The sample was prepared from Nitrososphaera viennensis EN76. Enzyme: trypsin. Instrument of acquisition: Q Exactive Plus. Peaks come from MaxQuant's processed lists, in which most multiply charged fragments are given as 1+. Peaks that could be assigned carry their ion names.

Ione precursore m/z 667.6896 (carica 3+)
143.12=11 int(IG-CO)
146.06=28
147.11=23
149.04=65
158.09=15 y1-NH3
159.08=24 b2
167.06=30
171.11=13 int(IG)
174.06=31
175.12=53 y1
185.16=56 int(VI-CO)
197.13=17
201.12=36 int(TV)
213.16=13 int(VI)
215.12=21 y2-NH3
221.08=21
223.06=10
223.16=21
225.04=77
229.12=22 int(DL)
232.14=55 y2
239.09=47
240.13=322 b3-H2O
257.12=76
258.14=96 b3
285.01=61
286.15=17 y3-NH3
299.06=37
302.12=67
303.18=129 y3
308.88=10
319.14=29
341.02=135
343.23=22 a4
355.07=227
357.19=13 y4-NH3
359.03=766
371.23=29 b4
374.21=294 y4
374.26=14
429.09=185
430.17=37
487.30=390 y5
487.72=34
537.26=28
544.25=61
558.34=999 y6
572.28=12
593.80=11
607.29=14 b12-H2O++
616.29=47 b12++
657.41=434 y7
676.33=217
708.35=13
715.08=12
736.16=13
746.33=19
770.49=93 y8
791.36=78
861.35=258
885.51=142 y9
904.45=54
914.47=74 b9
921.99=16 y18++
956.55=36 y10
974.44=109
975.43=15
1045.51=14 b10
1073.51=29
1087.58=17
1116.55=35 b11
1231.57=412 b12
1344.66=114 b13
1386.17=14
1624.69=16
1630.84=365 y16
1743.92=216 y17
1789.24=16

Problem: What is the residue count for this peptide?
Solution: Residues: 20.

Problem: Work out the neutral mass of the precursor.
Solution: 2000.047 Da, which is the difference m/z − 1.00728 multiplied by 3.

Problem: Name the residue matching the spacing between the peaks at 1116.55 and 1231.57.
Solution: Observed 115.02, residue mass 115.03, matched to aspartate (D).

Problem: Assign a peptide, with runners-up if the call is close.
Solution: GTVIGSRQDMADLVALAAGR
Certainty: 0.99

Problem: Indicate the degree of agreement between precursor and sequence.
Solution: Referenced to the computed m/z of 667.6897, the error is -0.2 ppm.

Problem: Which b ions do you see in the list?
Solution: b2, b3, b4, b9, b10, b11, b12 and b13.